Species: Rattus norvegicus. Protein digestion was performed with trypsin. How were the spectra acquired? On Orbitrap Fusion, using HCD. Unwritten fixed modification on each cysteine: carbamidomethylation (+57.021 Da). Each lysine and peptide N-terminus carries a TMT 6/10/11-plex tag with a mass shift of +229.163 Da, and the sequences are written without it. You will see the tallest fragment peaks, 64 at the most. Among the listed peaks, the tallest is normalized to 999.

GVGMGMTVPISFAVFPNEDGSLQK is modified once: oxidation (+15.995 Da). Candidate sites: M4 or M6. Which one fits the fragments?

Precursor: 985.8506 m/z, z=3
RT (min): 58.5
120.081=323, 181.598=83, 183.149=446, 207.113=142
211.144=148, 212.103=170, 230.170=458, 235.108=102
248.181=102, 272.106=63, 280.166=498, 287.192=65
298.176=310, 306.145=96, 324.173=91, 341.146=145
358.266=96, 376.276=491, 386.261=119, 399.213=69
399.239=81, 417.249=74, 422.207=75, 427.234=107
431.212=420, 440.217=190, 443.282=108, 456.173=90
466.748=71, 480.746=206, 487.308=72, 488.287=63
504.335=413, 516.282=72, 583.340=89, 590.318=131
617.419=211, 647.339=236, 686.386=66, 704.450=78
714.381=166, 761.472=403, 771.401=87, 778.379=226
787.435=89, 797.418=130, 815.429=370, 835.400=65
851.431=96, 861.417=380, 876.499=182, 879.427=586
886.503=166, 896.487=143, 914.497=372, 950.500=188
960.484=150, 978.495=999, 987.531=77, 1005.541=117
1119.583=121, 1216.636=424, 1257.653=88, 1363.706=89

For b_4 at 590.318 and b_5 at 647.339, M4 gives a match and placement on M6 gives none. It sits on M4: GVGM(ox)GMTVPISFAVFPNEDGSLQK.

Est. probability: 0.99
Fragment matches: 120.081 (Imm-F), 183.149 (internal-PI-CO), 207.113 (internal-SF-CO), 211.144 (internal-PI), 212.103 (internal-PN), 230.170 (intact tag), 235.108 (internal-SF), 280.166 (internal-TVP-H2O), 287.192 (b_1), 298.176 (internal-TVP), 306.145 (internal-SFA), 341.146 (internal-PNE), 358.266 (a_2), 376.276 (y_1), 386.261 (b_2), 443.282 (b_3), 456.173 (internal-PNED), 487.308 (y_2-NH3), 504.335 (y_2), 516.282 (internal-PISFA), 583.340 (b_5-CH4SO), 590.318 (b_4), 617.419 (y_3), 647.339 (b_5), 704.450 (y_4), 714.381 (b_6-CH4SO), 761.472 (y_5), 778.379 (b_6), 815.429 (b_7-CH4SO), 851.431 (a_7), 861.417 (b_7-H2O), 876.499 (y_6), 879.427 (b_7), 914.497 (b_8-CH4SO), 950.500 (a_8), 960.484 (b_8-H2O), 978.495 (b_8), 987.531 (y_7-H2O), 1005.541 (y_7), 1119.583 (y_8), 1216.636 (y_9), 1257.653 (b_11-H2O), 1363.706 (y_10)